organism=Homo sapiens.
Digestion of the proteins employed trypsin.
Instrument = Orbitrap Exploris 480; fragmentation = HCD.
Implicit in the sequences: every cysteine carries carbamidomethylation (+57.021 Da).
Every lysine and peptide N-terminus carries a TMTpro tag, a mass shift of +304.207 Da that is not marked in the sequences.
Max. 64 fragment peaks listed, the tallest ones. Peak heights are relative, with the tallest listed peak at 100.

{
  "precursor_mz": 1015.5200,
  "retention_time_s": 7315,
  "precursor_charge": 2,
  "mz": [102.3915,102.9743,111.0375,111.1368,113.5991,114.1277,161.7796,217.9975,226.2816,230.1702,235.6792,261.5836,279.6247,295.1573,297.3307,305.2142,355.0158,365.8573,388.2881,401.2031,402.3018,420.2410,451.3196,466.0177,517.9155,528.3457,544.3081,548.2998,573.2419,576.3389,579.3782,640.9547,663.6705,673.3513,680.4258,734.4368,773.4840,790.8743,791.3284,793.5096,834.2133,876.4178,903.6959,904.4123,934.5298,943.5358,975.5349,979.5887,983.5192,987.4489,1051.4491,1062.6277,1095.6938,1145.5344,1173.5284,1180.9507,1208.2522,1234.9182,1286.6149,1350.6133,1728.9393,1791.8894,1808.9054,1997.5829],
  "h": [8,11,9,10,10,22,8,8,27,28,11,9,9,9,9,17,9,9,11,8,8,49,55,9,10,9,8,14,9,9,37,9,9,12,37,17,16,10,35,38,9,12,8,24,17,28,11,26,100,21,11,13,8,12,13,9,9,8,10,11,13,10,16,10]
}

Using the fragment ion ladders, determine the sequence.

For precursor m/z 1015.5200 and charge 2+: neutral mass 2029.025 Da.

From the C-terminus, the y series, with water plus one proton (19.018) as its origin:
y1 451.3196: +432.3018 = K(+304.21)
y2 579.3782: +128.0586 = Q
y3 680.4258: +101.0476 = T
y4 793.5096: +113.0838 = L/I
y5 979.5887: +186.0791 = W
End of the y ladder to MH+: 1050.44 = a gap (residues unknown)

The b ions, taken from the N-terminus, build up from a proton (1.007):
b1 420.2410: +419.2337 = D with the terminal +304.21
b2 548.2998: +128.0588 = Q
b3 791.3284: +243.0286 = Y(+79.97)
b4 904.4123: +113.0839 = L/I
b5 1051.4491: +147.0368 = M(+15.99)
b7 1350.6133: +299.1642 = a gap consistent with L/I + W
Last b ion to MH+ minus water: 661.41 = a gap (residues unknown)

The matched sequence, DQY(ph)LM(ox)WLTQK, has a theoretical mass of 2029.024 Da. The steps do not tell L from I, so the letters chosen there are not shown by the ladders.

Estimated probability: 0.99
Fragment assignments: 305.2142 (whole tag) | 420.2410 (b1) | 451.3196 (y1) | 548.2998 (b2) | 579.3782 (y2) | 680.4258 (y3) | 791.3284 (b3) | 793.5096 (y4) | 876.4178 (a4) | 904.4123 (b4) | 979.5887 (y5) | 983.5192 (precursor-CH4SO^2) | 987.4489 (b5-CH4SO) | 1051.4491 (b5) | 1062.6277 (y6-CH4SO) | 1173.5284 (b6-CH4SO) | 1286.6149 (b7-CH4SO) | 1350.6133 (b7)